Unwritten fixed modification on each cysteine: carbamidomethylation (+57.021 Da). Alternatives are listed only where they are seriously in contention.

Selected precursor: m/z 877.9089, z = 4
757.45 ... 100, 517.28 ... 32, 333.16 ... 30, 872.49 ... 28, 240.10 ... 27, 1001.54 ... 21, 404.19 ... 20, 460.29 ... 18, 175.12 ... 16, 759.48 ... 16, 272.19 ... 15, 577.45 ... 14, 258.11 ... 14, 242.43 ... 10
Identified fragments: 757.45 (y7), 872.49 (y8), 240.10 (b2-H2O), 1001.54 (y9), 460.29 (y4), 175.12 (y1), 258.11 (b2)
Best match: EQEESLGSPVHHSPFDAQTTGDGTEDPSLTALR (prob. 60%)

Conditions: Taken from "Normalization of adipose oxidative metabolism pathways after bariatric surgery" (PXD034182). Species of origin: Homo sapiens. Conditions of this sample: material: subcutaneous abdominal adipose tissue; clinical group: morbid obesity; time: baseline (at surgery). Protein cleavage by trypsin. Mass spectrometer: Q Exactive HF. Fragmentation method: HCD.